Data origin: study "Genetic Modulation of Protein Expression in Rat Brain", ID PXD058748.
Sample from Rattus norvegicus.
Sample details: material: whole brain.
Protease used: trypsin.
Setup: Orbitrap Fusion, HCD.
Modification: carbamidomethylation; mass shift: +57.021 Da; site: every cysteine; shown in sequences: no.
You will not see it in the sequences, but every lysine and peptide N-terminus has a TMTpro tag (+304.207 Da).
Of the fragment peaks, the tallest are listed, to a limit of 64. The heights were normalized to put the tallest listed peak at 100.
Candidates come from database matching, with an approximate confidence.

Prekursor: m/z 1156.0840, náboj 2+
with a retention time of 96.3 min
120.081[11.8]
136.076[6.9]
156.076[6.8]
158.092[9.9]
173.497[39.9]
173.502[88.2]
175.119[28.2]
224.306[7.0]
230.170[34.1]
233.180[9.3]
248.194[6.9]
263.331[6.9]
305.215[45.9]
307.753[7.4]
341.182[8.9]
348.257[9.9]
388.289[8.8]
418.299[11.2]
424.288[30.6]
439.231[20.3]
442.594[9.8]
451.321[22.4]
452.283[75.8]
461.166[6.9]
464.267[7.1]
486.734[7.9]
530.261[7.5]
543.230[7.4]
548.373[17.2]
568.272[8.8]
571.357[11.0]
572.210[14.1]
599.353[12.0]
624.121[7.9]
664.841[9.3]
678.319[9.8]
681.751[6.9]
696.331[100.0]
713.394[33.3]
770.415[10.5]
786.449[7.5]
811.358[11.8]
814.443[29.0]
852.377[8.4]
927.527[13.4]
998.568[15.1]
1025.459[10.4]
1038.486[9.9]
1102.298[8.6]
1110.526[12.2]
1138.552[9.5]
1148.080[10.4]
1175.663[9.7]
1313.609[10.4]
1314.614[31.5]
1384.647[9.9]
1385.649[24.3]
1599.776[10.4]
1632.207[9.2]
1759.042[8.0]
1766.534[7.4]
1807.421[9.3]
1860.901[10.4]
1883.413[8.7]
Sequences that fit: {"FFNTLAGFANIDQETYR": "very high, 99%"}
Mods: only the fixed ones
Elemental formula: C100[13C]7H156N24[15N]2O31
Calculated mass: 2310.1605 Da
Matched intensity: 47%
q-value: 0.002
Protein: Protein-tyrosine kinase 2-beta (Ptk2b, P70600)
Observed mass: 2310.153 Da
Order not fixed by the main ion series: G7-A9, N10-I11, T15-Y16
Fragment matches: y1+ +R 175.119 | y3+ +TY 439.231 | y4+ +E 568.272 | y5+ +Q 696.331 | y6+ +D 811.358 | y8+ +NI 1038.486 | y11+ +GFA 1313.609 | y12+ +A 1384.647 | b1+ +F 452.283 | b2+ +F 599.353 | b3+ +N 713.394 | b4+ +T 814.443 | b5+ +L 927.527 | b6+ +A 998.568 | y1-NH3+ 158.092 | y5-H2O+ 678.319 | a1+ 424.288 | a2+ 571.357 | a4+ 786.449 | imm. F 120.081 | imm. Y 136.076 | cleaved tag 305.215